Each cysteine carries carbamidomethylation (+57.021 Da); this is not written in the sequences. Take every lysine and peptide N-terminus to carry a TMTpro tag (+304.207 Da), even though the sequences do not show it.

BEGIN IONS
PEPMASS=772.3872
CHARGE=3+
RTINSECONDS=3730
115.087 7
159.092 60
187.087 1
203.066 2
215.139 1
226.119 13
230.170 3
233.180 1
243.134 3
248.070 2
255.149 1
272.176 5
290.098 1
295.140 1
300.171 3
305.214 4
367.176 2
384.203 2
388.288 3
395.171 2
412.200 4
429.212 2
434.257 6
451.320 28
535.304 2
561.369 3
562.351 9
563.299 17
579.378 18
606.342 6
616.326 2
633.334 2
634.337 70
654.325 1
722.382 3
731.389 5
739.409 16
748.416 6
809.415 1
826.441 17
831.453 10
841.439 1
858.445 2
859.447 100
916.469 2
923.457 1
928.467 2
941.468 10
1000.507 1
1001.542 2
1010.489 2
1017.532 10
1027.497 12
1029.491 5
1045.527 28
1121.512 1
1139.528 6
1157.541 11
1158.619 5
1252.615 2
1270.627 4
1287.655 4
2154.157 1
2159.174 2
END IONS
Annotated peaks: [(451.320, "y1"), (579.378, "y2"), (739.409, "y3"), (826.441, "y4"), (941.468, "y5"), (1157.541, "y7"), (1270.627, "y8"), (434.257, "b1"), (563.299, "b2"), (634.337, "b3"), (731.389, "b4"), (859.447, "b5"), (1045.527, "b6"), (1158.619, "b7"), (1287.655, "b8"), (561.369, "y2-H2O"), (562.351, "y2-NH3"), (722.382, "y3-NH3"), (809.415, "y4-NH3"), (923.457, "y5-H2O"), (1010.489, "y6-H2O"), (1139.528, "y7-H2O"), (1252.615, "y8-H2O"), (616.326, "b3-H2O"), (841.439, "b5-H2O"), (535.304, "a2"), (606.342, "a3"), (831.453, "a5"), (1017.532, "a6"), (203.066, "internal SD"), (215.139, "internal LE-CO"), (226.119, "internal PQ"), (243.134, "internal LE"), (248.070, "internal SC"), (272.176, "internal WL-CO"), (290.098, "internal SDS"), (300.171, "internal WL"), (412.200, "internal PQW"), (429.212, "internal WLE"), (654.325, "internal PQWLE"), (159.092, "W immonium"), (305.214, "whole tag")]
Suggested sequence: EEAPQWLESDSCQK (0.99)
Mods: only the fixed ones; Formula: C87[13C]14H157N21[15N]4O34S; Mass error: +0.0 ppm; Share of listed intensity explained: 89%; Bonds covered: 13 of 13; Precursor neutral mass: 2314.140 Da; Stretches of unproven order: none

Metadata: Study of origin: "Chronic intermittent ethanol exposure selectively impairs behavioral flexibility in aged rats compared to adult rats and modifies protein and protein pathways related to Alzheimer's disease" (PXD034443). The sample was prepared from Rattus norvegicus. The digestion used trypsin. Spectra were acquired on Q Exactive HF.